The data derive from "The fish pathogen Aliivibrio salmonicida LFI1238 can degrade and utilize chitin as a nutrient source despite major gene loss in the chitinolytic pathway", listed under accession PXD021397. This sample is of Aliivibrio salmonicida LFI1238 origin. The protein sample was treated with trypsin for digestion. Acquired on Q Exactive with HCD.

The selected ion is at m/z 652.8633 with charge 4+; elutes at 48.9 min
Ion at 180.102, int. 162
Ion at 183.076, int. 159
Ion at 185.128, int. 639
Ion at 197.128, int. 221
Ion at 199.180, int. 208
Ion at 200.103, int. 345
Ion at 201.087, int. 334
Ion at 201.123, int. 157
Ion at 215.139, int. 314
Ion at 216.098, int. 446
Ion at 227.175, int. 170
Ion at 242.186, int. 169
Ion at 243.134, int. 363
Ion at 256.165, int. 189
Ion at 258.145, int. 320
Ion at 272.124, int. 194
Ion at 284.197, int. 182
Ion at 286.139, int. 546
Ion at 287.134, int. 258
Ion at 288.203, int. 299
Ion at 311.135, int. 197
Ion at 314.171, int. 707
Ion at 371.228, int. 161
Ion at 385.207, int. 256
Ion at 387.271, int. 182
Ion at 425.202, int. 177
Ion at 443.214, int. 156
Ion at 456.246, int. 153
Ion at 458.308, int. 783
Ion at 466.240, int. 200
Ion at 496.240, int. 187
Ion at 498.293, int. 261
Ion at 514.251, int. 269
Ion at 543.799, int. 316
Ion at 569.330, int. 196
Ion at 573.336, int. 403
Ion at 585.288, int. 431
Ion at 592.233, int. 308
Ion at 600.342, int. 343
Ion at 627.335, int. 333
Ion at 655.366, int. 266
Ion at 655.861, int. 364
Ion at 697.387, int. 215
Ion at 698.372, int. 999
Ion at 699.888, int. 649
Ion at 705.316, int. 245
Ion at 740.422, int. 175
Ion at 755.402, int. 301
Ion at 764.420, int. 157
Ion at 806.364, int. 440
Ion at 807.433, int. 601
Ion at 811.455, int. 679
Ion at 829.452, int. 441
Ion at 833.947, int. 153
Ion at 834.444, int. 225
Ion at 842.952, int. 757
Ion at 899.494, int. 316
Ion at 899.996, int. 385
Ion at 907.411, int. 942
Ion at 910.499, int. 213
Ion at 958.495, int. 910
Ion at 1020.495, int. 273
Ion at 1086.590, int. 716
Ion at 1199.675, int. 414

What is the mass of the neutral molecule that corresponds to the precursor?
2607.424 Da, calculated as (m/z − 1.00728) × 4.

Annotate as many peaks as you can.
288.203 is y2; 387.271 is y3; 458.308 is y4; 573.336 is y5; 829.452 is y7; 958.495 is y8; 1086.590 is y9; 543.799 is y9 2+; 1199.675 is y10; 600.342 is y10 2+; 699.888 is y12 2+; 807.433 is y14 2+; 842.952 is y15 2+; 899.494 is y16 2+; 185.128 is b2; 314.171 is b3; 627.335 is b6; 698.372 is b7; 811.455 is b8; 655.366 is y11-H2O 2+; 655.861 is y11-NH3 2+; 755.402 is y13-NH3 2+; 833.947 is y15-H2O 2+; 834.444 is y15-NH3 2+; 183.076 is int(AE-H2O); 199.180 is int(LL-CO); 200.103 is int(QA); 201.087 is int(AE); 215.139 is int(EL-CO); 216.098 is int(SQ); 227.175 is int(LL); 242.186 is int(LK); 243.134 is int(EL); 256.165 is int(AAL); 258.145 is int(KE); 272.124 is int(EAA); 284.197 is int(AVL); 286.139 is int(DAV); 287.134 is int(ASQ); 371.228 is int(LKE); 385.207 is int(LEAA); 443.214 is int(AELE); 899.996 is y16 2+ 13C

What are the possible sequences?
{"IAELEAALLASQAQLKEQQDAVLR": "secure"}

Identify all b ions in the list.
b2, b3, b6, b7 and b8.

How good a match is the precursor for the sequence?
The calculated m/z equals 652.8631; accordingly, the error equals +0.4 ppm.

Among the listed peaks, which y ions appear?
y2, y3, y4, y5, y7, y8, y9, y10, y12, y14, y15 and y16.

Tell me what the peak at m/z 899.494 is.
m/z: 899.494 | Ion: y16 2+ | Description: the last 16 residues (LASQAQLKEQQDAVLR), charge 2+